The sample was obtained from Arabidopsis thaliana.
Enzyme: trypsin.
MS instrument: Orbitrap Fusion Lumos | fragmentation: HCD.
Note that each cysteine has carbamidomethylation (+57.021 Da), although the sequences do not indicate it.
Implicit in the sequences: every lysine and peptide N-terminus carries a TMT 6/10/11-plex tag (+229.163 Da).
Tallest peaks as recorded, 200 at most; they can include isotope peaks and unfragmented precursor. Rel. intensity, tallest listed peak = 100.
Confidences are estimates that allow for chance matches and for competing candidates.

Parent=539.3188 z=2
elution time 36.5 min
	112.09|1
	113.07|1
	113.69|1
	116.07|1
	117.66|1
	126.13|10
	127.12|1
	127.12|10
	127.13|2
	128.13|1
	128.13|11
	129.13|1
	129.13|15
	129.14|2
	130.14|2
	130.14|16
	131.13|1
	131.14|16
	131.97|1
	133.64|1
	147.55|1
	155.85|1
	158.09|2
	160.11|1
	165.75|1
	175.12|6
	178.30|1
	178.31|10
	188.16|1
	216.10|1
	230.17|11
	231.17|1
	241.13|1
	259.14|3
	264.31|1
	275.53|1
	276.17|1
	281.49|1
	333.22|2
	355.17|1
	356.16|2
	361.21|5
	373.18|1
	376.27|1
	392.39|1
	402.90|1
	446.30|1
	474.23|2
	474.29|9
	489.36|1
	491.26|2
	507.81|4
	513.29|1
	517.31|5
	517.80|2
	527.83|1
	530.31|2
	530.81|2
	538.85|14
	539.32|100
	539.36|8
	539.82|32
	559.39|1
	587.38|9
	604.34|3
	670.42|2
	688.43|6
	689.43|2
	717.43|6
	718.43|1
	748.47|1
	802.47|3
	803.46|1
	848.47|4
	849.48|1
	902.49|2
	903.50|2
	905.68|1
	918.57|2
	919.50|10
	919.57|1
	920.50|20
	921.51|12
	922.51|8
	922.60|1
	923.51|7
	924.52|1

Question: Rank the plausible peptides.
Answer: MLITNTR - confident

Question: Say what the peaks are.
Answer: 112.09 is immonium R-NH3 | 126.13 is reporter ion | 127.12 is reporter ion | 127.12 is reporter ion | 127.13 is reporter ion | 128.13 is reporter ion | 128.13 is reporter ion | 129.13 is reporter ion | 129.13 is reporter ion | 129.14 is reporter ion | 130.14 is reporter ion | 130.14 is reporter ion | 131.13 is reporter ion | 131.14 is reporter ion | 158.09 is y1-NH3 | 175.12 is y1 | 216.10 is internal-TN | 230.17 is tag ion | 231.17 is tag ion+i | 259.14 is y2-NH3 | 276.17 is y2 | 333.22 is a1 | 361.21 is b1 | 373.18 is y3-NH3 | 446.30 is a2 | 474.23 is y4-NH3 | 474.29 is b2 | 491.26 is y4 | 530.31 is precursor-H2O²⁺ | 530.81 is precursor-H2O²⁺+i | 539.32 is precursor²⁺ | 539.82 is precursor²⁺+i | 559.39 is a3 | 587.38 is b3 | 604.34 is y5 | 670.42 is b4-H2O | 688.43 is b4 | 689.43 is b4+i | 717.43 is y6 | 718.43 is y6+i | 802.47 is b5

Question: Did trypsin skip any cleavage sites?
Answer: No missed cleavages.

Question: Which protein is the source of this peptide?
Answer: Mevalonate kinase (At5g27450, P46086), residues 232 to 238 (shared; other genes: 1).

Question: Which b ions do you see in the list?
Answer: b1, b2, b3, b4 and b5.

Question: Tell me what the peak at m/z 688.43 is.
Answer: For m/z 688.43, the assignment is b4: the first 4 residues (MLIT), charge 1+.